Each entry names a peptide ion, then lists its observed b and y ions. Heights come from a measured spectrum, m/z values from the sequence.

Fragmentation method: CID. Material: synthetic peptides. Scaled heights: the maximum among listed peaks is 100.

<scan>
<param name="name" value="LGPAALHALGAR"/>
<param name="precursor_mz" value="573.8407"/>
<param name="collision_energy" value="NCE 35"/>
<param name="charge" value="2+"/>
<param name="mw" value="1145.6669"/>
<productMz>171.113 175.119 246.156 268.166 303.178 312.682 339.203 366.214 369.224 404.743 410.240 416.262 422.756 440.262 451.266 487.299 488.788 517.299 523.324 624.358 660.383 731.420 737.442 808.479 844.504 879.516 901.525 972.562 976.569 1033.590</productMz>
<intensity>1 2 1 2 8 1 3 1 1 3 14 10 1 1 1 22 100 30 15 50 13 9 36 19 9 5 2 5 2 1</intensity>
<label>"b2" "y1" "y2" "b3" "y3" "y6^2" "b4" "b8^2" "y7^2" "y8^2" "b5" "y4" "b9^2" "y9^2" "b10^2" "y5" "y10^2" "y11^2" "b6" "y6" "b7" "b8" "y7" "y8" "b9" "y9" "b10" "b11" "y10" "y11"</label>
</scan>

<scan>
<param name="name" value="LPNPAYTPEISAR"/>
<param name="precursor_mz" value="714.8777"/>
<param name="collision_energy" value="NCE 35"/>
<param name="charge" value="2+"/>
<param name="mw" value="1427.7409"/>
<productMz>211.144 246.156 325.187 333.188 336.687 387.211 422.240 446.272 493.277 504.261 552.788 575.315 609.809 656.340 658.336 672.367 757.388 773.415 854.441 936.479 983.483 1007.516 1096.567 1104.568 1183.599 1218.611 1254.636 1315.664</productMz>
<intensity>2 1 8 3 1 1 1 12 8 1 32 2 31 13 49 55 7 64 1 50 6 12 2 100 1 21 1 1</intensity>
<label>"b2" "y2" "b3" "y3" "y6^2" "y7^2" "b4" "y4" "b5" "y9^2" "y10^2" "y5" "y11^2" "b6" "y12^2" "y6" "b7" "y7" "b8" "y8" "b9" "y9" "b10" "y10" "b11" "y11" "b12" "y12"</label>
</scan>

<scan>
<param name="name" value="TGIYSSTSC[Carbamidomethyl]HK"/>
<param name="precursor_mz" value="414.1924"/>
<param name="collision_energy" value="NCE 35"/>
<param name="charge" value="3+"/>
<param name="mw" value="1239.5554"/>
<productMz>147.113 159.076 266.121 272.160 284.172 316.645 360.161 403.677 435.224 444.202 485.208 522.256 531.234 541.750 547.732 570.261 609.288 632.282 710.336 719.314 797.368 806.346 969.409</productMz>
<intensity>1 13 2 9 1 3 4 14 1 2 100 1 4 67 1 50 1 3 1 3 1 4 1</intensity>
<label>"y1" "b2" "y4^2" "b3" "y2" "y5^2" "y6^2" "y7^2" "b4" "y3" "y8^2" "b5" "y4" "y9^2" "b10^2" "y10^2" "b6" "y5" "b7" "y6" "b8" "y7" "y8"</label>
</scan>

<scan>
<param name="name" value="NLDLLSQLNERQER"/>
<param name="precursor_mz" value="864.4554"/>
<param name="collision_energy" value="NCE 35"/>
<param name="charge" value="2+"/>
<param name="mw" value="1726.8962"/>
<productMz>304.162 343.161 432.220 456.245 472.749 536.778 569.329 580.294 588.321 636.836 656.361 693.378 717.364 750.892 777.400 784.420 807.434 831.407 897.504 944.491 1011.547 1072.549 1140.589 1159.581 1272.666 1296.691 1385.750 1424.749 1500.776 1553.792</productMz>
<intensity>1 4 5 4 1 2 3 2 9 3 1 100 1 9 1 1 2 2 2 1 1 1 4 2 1 3 1 1 1 11</intensity>
<label>"y2" "b3" "y3" "b4" "y7^2" "y8^2" "b5" "y9^2" "y4" "y10^2" "b6" "y11^2" "y5" "y12^2" "b13^2" "b7" "y13^2" "y6" "b8" "y7" "b9" "y8" "b10" "y9" "y10" "b11" "y11" "b12" "y12" "b13"</label>
</scan>